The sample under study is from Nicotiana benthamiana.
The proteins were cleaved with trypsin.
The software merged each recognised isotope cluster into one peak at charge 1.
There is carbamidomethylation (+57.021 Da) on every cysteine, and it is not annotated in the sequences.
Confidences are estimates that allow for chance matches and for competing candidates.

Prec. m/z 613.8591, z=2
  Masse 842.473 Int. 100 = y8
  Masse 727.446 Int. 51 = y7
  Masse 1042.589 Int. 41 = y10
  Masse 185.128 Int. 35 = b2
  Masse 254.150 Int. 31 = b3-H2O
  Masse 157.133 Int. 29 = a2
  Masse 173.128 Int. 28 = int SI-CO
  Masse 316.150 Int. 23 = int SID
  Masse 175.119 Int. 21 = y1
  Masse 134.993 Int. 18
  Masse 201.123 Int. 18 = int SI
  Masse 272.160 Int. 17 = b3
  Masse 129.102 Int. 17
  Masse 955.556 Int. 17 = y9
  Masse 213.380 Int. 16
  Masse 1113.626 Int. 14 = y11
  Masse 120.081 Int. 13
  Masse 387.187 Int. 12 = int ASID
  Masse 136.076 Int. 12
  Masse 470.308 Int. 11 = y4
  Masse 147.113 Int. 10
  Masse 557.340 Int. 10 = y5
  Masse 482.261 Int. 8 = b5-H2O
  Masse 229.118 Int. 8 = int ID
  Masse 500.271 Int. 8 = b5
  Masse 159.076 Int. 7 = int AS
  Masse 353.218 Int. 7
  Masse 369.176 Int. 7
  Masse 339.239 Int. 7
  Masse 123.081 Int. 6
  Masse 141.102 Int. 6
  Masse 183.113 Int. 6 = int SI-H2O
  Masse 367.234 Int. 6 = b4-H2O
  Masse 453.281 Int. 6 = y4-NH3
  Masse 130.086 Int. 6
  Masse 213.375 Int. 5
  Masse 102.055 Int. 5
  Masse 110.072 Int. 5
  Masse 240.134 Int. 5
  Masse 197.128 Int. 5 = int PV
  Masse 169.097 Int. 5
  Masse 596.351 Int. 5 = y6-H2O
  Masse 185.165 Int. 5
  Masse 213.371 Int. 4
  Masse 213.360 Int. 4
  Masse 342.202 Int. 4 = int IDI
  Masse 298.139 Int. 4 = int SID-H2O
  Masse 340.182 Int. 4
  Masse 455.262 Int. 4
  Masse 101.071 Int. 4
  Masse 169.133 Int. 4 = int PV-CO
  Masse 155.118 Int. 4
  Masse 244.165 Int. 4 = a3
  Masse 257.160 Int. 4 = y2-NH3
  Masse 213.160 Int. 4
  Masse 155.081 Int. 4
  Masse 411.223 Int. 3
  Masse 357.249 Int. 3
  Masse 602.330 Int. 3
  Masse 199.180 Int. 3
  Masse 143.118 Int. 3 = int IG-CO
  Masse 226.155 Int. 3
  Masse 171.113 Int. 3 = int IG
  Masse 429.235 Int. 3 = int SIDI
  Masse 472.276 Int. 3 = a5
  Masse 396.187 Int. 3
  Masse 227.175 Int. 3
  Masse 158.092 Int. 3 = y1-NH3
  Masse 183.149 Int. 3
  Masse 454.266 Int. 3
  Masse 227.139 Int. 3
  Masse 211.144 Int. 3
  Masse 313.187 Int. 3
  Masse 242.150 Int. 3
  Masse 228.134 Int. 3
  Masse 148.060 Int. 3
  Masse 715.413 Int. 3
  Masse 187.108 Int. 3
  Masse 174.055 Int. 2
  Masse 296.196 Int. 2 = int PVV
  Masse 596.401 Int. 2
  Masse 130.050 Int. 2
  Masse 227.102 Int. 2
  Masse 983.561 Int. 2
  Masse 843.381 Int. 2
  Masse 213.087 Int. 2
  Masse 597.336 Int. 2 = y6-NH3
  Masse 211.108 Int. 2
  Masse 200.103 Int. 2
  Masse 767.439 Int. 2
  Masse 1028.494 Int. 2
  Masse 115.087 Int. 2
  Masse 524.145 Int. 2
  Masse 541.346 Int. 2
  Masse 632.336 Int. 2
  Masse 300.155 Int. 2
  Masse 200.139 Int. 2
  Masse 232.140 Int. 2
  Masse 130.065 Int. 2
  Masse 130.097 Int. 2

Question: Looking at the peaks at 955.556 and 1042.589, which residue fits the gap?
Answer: The two peaks differ by 87.033; this matches serine (S), residue mass 87.032.

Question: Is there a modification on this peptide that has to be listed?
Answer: None to report.

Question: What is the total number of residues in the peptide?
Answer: 12 residues.

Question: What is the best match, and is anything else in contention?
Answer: IASIDIGSPVVR
Estimated probability: 0.99
Not ruled out: n/a

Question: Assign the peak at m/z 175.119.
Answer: At m/z 175.119 the ion is y1, which denotes the last residue (R), charge 1+.

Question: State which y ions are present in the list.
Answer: y1, y4, y5, y7, y8, y9, y10 and y11.